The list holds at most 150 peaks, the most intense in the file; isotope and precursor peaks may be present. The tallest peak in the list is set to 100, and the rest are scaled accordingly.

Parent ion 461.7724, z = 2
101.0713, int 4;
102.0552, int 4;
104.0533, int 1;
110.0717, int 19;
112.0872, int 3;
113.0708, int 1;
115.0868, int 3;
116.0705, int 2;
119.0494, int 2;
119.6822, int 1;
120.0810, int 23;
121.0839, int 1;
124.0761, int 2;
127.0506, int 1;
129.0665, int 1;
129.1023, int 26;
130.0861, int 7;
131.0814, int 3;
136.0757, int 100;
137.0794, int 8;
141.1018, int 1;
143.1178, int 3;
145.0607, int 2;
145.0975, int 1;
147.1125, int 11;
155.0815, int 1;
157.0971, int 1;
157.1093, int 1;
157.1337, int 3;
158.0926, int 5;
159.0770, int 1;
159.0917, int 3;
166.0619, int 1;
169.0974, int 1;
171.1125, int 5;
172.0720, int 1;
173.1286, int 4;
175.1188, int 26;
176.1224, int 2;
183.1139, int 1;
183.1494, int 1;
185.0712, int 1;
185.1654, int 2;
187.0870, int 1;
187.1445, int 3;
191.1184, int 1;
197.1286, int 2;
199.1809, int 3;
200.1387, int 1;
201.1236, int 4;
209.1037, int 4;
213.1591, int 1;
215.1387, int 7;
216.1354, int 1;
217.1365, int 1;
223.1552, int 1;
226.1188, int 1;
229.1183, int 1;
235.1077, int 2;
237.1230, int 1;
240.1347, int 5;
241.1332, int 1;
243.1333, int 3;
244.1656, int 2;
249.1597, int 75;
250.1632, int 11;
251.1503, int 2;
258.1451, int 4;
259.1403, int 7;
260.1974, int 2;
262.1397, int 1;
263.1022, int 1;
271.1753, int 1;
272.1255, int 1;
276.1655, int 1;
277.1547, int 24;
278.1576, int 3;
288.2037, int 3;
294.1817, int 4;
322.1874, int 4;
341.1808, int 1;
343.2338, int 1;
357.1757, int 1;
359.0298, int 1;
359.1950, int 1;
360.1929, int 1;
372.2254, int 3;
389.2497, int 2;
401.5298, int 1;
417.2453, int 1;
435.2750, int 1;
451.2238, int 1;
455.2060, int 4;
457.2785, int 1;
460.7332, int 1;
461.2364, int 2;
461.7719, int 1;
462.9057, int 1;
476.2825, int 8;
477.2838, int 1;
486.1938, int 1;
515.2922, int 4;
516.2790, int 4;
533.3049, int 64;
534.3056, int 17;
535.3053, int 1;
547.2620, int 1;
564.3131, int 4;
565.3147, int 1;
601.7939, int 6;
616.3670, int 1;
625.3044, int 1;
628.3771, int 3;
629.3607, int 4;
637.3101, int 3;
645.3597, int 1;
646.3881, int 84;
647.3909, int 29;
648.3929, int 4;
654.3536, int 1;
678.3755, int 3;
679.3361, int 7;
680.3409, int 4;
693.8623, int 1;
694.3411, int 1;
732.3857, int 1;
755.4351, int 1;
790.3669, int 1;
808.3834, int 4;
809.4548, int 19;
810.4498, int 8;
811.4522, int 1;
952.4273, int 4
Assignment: LYIGSLTR, probability 99%
Chemical formula: C42H71N11O12
Monoisotopic mass: 921.5284 Da
Error: +2.0 ppm
Cleavages seen: 7 of 7
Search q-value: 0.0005
Measured neutral mass: 921.530 Da
Fragment assignments:
- imm Y, 136.0757
- y6, 646.3881
- a2, 249.1597
- y5, 533.3049
- y6 isotope, 647.3909
- y1, 175.1188
- b2, 277.1547
- y7, 809.4548
- y5 isotope, 534.3056
- a2 isotope, 250.1632
- y4, 476.2825
- imm Y isotope, 137.0794
- int. LT, 215.1387
- int. IGS-H2O, 240.1347
- y1-NH3, 158.0926
- int. IG, 171.1125
- int. SL-CO, 173.1286
- b6-H2O, 629.3607
- int. IGS, 258.1451
- int. SL, 201.1236
- b5-H2O, 516.2790
- y5-H2O, 515.2922
- y6 2nd isotope, 648.3929
- y6-H2O, 628.3771
- b3-H2O, 372.2254
- int. LT-CO, 187.1445
- b2 isotope, 278.1576
- imm R-NH3, 112.0872
- int. IG-CO, 143.1178
- int. LT-H2O, 197.1286
- y1 isotope, 176.1224
- y3, 389.2497
- int. GS, 145.0607
- y2, 276.1655
- int. GSLT, 359.1950
- p²⁺, 461.7719
- y5 2nd isotope, 535.3053
- y1-H2O, 157.1093
- y4 isotope, 477.2838
- int. SL-H2O, 183.1139
- int. GS-H2O, 127.0506
Probable co-eluting peptide: IEDFLER (2+), giving b2 243.1333, y3 417.2453, y4 564.3131, y5 679.3361, y6 808.3834

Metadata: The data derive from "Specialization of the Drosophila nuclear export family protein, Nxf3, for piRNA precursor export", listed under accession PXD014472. organism=Drosophila melanogaster. Ovaries from about 100 w1118 flies lysed in RIPA buffer, Nxf3 immunoprecipitated with an antibody on protein A/G magnetic beads, trypsin-digested on beads, analysed on a Q Exactive HF and searched with SequestHT in Proteome Discoverer 2.2. Sample details: strain: w1118; material: ovary; genotype: wild type (control); time: 3-5 days old; treatment: Nxf3 immunoprecipitation; extract: anti-Nxf3 immunoprecipitate, on-bead trypsin digest. Protease: trypsin. Setup: Q Exactive HF, HCD.